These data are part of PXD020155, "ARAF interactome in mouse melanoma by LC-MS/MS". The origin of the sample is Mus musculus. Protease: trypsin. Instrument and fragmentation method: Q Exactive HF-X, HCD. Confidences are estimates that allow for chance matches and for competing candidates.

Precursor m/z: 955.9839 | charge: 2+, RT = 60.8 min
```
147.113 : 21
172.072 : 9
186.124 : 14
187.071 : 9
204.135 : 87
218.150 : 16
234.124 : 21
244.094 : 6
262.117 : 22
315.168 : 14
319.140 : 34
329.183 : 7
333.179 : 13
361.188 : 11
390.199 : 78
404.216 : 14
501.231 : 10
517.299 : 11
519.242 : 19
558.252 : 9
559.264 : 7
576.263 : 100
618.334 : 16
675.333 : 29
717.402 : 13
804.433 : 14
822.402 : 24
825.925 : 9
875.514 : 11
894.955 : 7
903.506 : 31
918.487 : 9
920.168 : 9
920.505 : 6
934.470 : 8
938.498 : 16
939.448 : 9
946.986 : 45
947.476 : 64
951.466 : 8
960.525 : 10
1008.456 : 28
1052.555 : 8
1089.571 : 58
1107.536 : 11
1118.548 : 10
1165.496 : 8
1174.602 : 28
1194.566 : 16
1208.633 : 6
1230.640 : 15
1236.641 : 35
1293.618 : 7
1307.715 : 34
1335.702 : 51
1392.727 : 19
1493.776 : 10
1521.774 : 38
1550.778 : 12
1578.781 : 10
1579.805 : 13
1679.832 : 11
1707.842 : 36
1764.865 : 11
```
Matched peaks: y1+ (147.11), y2+ (204.14), y3+ (333.18), y4+ (390.20), y5+ (519.24), y6+ (576.26), y7+ (675.33), y8+ (822.40), y10+ (1008.46), y11+ (1107.54), y12+ (1194.57), y13+ (1293.62), y15+ (1550.78), b2+ (262.12), b3+ (361.19), b5+ (618.33), b6+ (717.40), b7+ (804.43), b8+ (903.51), b9+ (960.53), b10+ (1089.57), b11+ (1236.64), b12+ (1335.70), b13+ (1392.73), b14+ (1521.77), b15+ (1578.78), b16+ (1707.84), b17+ (1764.87), y2-H2O+ (186.12), y3-H2O+ (315.17), y5-H2O+ (501.23), y6-H2O+ (558.25), a2+ (234.12), a8+ (875.51), a12+ (1307.72), a14+ (1493.78), a16+ (1679.83), p-H2O++ (946.99), p-NH3++ (947.48), int. GE (187.07), int. GEG (244.09)
Peptide call: NFVTRVSVGEFVGEGEGK
Reliability: 99%
Alternatives: none close
Molecular formula: C84H131N23O28
Calculated monoisotopic mass: 1909.9534 Da
Precursor error: -0.1 ppm
Cleavages seen: 15 of 17
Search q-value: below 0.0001
Taxon: Mus musculus
Observed mass: 1909.953 Da